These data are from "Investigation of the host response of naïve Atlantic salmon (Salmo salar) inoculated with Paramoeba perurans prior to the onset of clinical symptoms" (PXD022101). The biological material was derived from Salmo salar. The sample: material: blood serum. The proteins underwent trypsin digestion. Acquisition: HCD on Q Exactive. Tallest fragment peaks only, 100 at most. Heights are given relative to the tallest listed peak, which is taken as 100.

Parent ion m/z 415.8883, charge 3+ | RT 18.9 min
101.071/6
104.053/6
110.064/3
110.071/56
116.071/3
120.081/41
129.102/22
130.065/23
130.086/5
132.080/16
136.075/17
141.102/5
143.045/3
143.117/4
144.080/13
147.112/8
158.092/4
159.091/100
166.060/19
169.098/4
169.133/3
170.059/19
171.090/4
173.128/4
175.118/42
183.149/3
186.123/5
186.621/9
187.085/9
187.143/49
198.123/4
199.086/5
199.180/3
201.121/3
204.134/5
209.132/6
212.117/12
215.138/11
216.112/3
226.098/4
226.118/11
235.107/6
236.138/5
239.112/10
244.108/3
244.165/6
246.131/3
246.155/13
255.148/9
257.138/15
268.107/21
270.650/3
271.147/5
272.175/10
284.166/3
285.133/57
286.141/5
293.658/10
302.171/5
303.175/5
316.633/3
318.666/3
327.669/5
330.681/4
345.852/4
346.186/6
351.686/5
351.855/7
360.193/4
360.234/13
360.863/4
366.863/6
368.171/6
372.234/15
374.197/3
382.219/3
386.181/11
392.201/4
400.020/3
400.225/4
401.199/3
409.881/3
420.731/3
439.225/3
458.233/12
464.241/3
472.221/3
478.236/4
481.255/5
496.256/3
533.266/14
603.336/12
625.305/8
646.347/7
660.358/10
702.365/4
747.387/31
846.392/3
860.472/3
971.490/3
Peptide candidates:
1) FHTLSGWGK[Carbamidomethyl]R | 75%
2) something unlisted | 25%
Measured neutral mass: 1244.643 Da
Explained peaks: 110.071 = imm H; 120.081 = imm F; 158.092 = y(1)-NH3; 159.091 = imm W; 173.128 = LS-CO internal; 175.118 = y(1); 187.143 = TL-CO internal; 201.121 = LS internal; 209.132 = y(3) 2+; 215.138 = TL internal; 216.112 = GW-CO internal; 239.112 = HT internal; 244.108 = GW internal; 257.138 = a(2); 285.133 = b(2); 302.171 = y(4) 2+; 330.681 = y(5) 2+; 360.234 = y(2); 366.863 = y(9) 3+; 368.171 = b(3)-H2O; 374.197 = y(6) 2+; 386.181 = b(3); 400.225 = y(3)-NH3; 409.881 = p-H2O 3+; 439.225 = HTLS internal; 603.336 = y(4); 625.305 = b(6)-H2O; 660.358 = y(5); 747.387 = y(6); 860.472 = y(7)